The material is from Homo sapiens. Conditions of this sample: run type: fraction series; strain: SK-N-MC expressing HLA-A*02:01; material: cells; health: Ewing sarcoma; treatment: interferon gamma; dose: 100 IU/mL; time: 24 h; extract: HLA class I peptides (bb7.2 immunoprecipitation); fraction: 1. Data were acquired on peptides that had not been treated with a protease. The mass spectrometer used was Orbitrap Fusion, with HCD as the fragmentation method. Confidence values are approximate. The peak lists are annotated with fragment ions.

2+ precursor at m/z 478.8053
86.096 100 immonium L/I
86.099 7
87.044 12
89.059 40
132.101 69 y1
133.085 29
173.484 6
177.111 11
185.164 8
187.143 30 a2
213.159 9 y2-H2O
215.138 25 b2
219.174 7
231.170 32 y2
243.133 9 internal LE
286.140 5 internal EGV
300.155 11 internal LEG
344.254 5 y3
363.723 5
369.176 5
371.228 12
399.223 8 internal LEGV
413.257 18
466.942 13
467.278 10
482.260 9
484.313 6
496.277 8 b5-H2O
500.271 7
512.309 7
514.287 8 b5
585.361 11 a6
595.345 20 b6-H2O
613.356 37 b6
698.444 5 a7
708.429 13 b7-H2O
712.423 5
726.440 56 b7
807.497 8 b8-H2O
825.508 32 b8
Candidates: {"TLLEGVIVL": 0.75, "TLGIEVLVL": 0.20}
Different peptides fit this precursor.